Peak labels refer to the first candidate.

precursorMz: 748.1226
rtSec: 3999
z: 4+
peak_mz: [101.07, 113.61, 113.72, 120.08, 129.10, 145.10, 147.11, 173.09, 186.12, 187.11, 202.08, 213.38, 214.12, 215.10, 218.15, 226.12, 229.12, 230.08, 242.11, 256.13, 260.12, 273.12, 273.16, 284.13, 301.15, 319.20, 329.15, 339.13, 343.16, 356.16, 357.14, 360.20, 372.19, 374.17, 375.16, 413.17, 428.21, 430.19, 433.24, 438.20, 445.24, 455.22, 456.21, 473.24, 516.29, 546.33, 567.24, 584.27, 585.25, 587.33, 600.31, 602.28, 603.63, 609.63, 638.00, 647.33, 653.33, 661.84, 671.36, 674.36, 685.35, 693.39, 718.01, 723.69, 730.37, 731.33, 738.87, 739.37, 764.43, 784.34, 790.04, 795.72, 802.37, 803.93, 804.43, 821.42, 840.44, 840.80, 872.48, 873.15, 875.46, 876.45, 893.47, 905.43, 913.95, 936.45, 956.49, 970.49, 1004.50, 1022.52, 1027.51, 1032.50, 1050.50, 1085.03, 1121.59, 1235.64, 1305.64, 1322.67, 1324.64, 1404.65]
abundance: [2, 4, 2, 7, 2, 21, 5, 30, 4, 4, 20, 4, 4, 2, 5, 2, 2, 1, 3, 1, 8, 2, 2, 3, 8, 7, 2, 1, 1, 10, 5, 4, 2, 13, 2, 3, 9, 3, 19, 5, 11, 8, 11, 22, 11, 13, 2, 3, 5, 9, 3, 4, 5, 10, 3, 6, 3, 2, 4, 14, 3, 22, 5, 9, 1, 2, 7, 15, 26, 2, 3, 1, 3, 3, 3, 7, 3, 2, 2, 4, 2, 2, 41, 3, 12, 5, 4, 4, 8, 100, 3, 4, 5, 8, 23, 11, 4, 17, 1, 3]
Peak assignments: 674.36 y_7 | 913.95 b_17 2+ | 516.29 y_5 | 609.63 b_17 3+ | 723.69 b_20 3+ | 587.33 y_6 | 1085.03 b_20 2+ | 821.42 y_8 | 120.08 imm(F) | 647.33 b_18 3+ | 1050.50 y_10 | 936.45 y_9 | 1032.50 y_10-H2O | 360.20 y_3 | 970.49 b_18 2+ | 1027.51 b_19 2+ | 905.43 b_17-NH3 2+ | 685.35 b_19 3+ | 840.44 b_8 | 343.16 b_4
Candidate: GGLDNARRLTGFHETSNINDFSAGVANR, 90%
Mods: none | Error: +2.1 ppm | Explained intensity: 16% | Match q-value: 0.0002 | Source protein: Glutamine synthetase (Glul, P15105) | Position in protein: 292-319 | Species: Mus musculus | Order not fixed by the main ion series: G1-D4, N5-R8, L9-N17, G24-V25, A26-R28

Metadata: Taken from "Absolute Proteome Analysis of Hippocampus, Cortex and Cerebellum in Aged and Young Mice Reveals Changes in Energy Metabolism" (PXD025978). Taxonomy: Mus musculus. Experimental condition: strain: C57BL/10J; extract: SDS lysate, MED FASP LysC and trypsin digest. Protease for the digest: trypsin. Fragmentation was carried out by HCD, with Q Exactive HF as the instrument.